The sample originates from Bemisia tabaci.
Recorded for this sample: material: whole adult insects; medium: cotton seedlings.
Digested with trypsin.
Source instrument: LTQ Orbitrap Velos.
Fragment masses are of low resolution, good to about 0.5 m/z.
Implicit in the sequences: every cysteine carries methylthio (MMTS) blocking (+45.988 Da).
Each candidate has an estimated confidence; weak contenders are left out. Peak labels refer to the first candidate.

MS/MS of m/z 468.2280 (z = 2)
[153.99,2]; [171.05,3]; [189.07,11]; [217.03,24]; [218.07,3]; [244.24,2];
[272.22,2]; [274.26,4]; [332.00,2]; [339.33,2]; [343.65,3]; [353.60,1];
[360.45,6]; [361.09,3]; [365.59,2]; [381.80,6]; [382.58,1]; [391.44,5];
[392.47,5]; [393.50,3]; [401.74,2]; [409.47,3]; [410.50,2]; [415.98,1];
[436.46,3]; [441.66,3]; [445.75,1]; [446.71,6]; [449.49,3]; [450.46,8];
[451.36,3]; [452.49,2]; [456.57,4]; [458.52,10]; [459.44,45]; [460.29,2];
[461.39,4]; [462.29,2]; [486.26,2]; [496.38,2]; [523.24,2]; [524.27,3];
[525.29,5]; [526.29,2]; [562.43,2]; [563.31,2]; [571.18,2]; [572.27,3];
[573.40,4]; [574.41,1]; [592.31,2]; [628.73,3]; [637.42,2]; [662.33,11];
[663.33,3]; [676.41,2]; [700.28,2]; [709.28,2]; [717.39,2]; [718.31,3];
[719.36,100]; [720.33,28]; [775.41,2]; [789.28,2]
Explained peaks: 662.33: y6 | 719.36: y7 | 217.03: b2 | 718.31: b7 | 789.28: b8 | 189.07: a2 | 459.44: precursor-H2O 2+ | 663.33: y6 13C | 720.33: y7 13C
Putative IDs:
#1 SEGPEAFAK (secure)
PTMs: none; Molecular formula: C41H62N10O15; Monoisotopic mass: 934.4396 Da; Precursor mass error: +2.0 ppm; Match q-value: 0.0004; Protein match: Pyruvate carboxylase (BEMITA_LOCUS11534, A0A7S5HG27); Residues: 560-568; Species: Bemisia tabaci; Order not fixed by the main ion series: S1-E2, P4-F7